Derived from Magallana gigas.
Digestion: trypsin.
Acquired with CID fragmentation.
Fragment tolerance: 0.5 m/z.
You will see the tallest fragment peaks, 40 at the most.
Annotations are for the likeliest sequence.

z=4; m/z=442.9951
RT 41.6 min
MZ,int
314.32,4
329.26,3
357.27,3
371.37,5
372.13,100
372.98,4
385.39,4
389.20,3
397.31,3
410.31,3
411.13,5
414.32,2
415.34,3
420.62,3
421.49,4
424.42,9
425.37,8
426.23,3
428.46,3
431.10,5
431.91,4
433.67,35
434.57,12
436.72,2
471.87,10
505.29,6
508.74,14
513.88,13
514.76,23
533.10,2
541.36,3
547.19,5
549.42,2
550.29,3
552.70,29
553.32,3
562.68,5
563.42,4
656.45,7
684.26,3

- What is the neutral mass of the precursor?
  First m/z − 1.00728, then × 4: 1767.951 Da.

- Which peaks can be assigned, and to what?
    471.87 y12^3+
  514.76 y13^3+
  552.70 y14^3+
  357.27 b3
  541.36 b5
  656.45 b6
  513.88 b9^2+
  372.13 y9^3+ or y6^2+

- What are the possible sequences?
  INEAIDVRDPERTLK, 98%

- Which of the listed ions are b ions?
  b3, b5, b6 and b9.

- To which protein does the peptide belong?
  Ras GTPase-activating-like protein IQGAP1 (A0A8W8HRH0), residues 461 to 475 (not unique: other genes encoding it, 2).

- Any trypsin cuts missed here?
  Missed after R8 and R12; count 2.